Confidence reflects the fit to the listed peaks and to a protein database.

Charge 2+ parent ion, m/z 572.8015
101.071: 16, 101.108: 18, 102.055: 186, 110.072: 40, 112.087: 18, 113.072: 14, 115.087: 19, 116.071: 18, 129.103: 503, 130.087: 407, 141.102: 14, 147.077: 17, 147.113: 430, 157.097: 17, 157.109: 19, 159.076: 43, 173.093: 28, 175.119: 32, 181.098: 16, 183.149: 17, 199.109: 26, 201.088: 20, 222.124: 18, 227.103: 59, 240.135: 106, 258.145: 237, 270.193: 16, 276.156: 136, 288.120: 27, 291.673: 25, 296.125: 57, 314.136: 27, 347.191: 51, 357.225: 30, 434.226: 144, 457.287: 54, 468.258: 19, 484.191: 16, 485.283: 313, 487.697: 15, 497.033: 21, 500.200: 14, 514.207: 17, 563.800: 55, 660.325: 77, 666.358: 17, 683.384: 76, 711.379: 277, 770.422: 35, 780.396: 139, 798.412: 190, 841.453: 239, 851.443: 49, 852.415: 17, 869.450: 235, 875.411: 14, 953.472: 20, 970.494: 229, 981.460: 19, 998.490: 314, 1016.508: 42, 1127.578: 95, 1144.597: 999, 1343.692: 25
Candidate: RLSQPESAEK
How sure: confident
Elemental formula: C47H81N15O18
Matched intensity: 90%
Bonds covered: 8 of 9
Protein's organism: Homo sapiens
Precursor neutral mass: 1143.588 Da
Residues the ladder does not order: R1-L2
Fragment matches: 1144.597 (precursor) | 129.103 (y1-H2O) | 147.113 (y1) | 130.087 (y1-NH3) | 998.490 (b9) | 485.283 (b4) | 711.379 (b6) | 841.453 (a8) | 258.145 (y2-H2O) | 869.450 (b8) | 970.494 (y9-H2O) | 798.412 (b7) | 102.055 (imm. E) | 434.226 (y4) | 780.396 (b7-H2O) | 276.156 (y2) | 660.325 (y6) | 683.384 (a6) | 227.103 (internal PE) | 296.125 (internal PES-H2O) | 563.800 (precursor-H2O(2+)) | 457.287 (a4) | 347.191 (y3) | 851.443 (b8-H2O) | 159.076 (internal SA) | 770.422 (a7) | 357.225 (b3) | 173.093 (internal AE-CO) | 314.136 (internal PES) | 288.120 (internal ESA) | 199.109 (internal PE-CO) | 291.673 (b5(2+)) | 201.088 (internal AE) | 468.258 (b4-NH3) | 981.460 (b9-NH3) | 112.087 (imm. R-NH3) | 101.108 (imm. K) | 852.415 (b8-NH3) | 270.193 (b2) | 101.071 (imm. Q) | 875.411 (y8)

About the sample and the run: The sample was prepared from Homo sapiens. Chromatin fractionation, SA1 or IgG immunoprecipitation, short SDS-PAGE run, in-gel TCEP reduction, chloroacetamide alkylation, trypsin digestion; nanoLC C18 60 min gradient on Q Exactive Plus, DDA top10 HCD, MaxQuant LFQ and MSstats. Sample details: strain: HCT116 RAD21-mAID-mClover OsTIR1; material: chromatin-bound protein immunoprecipitate. The protease used was trypsin. Fragment m/z values are singly charged equivalents where a charge could be assigned, and as recorded otherwise.